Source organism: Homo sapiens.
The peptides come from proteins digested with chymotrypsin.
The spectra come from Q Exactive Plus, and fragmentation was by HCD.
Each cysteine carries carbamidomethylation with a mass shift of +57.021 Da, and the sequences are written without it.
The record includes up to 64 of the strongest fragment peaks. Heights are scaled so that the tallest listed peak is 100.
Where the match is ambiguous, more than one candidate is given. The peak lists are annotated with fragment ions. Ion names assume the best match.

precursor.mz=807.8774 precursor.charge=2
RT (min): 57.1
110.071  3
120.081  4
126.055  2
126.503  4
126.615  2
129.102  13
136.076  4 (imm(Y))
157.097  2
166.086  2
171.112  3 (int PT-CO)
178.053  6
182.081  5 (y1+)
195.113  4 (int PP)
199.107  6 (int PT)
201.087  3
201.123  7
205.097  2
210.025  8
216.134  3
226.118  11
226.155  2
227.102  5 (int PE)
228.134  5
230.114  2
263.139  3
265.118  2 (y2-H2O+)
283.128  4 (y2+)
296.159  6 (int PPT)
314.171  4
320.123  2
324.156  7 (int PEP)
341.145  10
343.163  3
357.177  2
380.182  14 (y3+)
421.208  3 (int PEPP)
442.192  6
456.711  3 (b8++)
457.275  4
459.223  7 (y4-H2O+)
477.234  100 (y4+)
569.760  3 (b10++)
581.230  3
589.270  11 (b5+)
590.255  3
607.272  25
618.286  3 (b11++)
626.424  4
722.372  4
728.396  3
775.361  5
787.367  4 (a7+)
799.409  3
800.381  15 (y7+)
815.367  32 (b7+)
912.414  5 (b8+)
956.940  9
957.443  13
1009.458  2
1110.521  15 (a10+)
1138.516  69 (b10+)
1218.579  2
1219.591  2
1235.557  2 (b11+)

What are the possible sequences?
1. YGPRDPEPPEPPTY - very high

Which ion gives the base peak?
That's y4+ at m/z 477.234, in other words the last 4 residues (PPTY), charge 1+.

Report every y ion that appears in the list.
y1, y2, y3, y4 and y7.

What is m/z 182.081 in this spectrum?
At m/z 182.081 the ion is y1+, which denotes the last residue (Y), charge 1+.